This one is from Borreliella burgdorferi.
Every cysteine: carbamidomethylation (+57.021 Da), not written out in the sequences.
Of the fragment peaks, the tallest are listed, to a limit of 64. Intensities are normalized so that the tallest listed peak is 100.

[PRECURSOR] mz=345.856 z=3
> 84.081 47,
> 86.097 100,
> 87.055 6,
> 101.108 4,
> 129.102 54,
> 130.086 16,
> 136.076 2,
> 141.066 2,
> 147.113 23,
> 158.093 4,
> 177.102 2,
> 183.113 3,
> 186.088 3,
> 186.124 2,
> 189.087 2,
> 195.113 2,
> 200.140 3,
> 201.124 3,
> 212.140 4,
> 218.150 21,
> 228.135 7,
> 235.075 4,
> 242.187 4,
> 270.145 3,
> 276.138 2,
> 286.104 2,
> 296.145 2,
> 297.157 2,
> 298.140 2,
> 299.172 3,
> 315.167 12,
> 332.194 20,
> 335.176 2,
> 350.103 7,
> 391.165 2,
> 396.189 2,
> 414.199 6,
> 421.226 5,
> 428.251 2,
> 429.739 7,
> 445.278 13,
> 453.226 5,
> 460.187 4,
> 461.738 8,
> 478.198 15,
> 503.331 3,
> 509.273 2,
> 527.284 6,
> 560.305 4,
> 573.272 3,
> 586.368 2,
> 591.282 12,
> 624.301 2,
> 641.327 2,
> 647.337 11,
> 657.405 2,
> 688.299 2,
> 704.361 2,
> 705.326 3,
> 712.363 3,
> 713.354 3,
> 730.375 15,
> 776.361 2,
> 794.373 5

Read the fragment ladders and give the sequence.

The 3+ precursor at m/z 345.856 corresponds to a neutral mass of 1034.546 Da.

y series, reading in from the C-terminus, initial value water plus a proton (19.018):
y1 147.113: +128.095 = K
y2 218.150: +71.037 = A
y3 332.194: +114.044 = N
y4 445.278: +113.084 = L/I
y5 560.305: +115.027 = D
y6 647.337: +87.032 = S
y7 794.373: +147.036 = M(+15.99)
Last y ion to whole peptide (MH+): 241.18 = a gap that fits K + L/I (order open)

b fragments, read from the N-terminus, starting with one proton (1.007):
b2 242.187: +241.180 = a gap that fits K + L/I (order open)
b? 591.282: +349.095 = an unread stretch
b? 704.361: +113.079 = L/I
Subtract the last b ion from the whole peptide (MH+, less water): 313.18 = an unread stretch

Partial sequence: [gap 241.180]M[Oxidation]SDLNAK. I and L are not distinguished.

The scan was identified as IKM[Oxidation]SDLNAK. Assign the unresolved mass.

Gap 241.180 -> IK (241.179)
Peptide mass: 1034.543 Da (calculated).

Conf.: confident, 99%
Interpreted peaks:
ion	m/z
imm(K-NH3)	84.08
imm(L/I)	86.10
imm(N)	87.06
imm(K)	101.11
y1-H2O	129.10
y1-NH3	130.09
y1	147.11
int NA-CO	158.09
int NA	186.09
b3(2+)	195.11
y2-H2O	200.14
y2-NH3	201.12
y2	218.15
int LN	228.14
int M[Oxidation]S	235.08
b2	242.19
int KM[Oxidation]	276.14
b5(2+)	296.15
int LNA	299.17
y3-NH3	315.17
y3	332.19
int M[Oxidation]SD	350.10
int DLNA	414.20
y4-NH3	428.25
y8-CH4SO(2+)	429.74
y4	445.28
y8-NH3(2+)	453.23
y8(2+)	461.74
int KM[Oxidation]SD	478.20
b5-CH4SO	527.28
y5	560.31
b5-H2O	573.27
b5	591.28
y6	647.34
b6	704.36
y7-CH4SO	730.38
y7-H2O	776.36
y7	794.37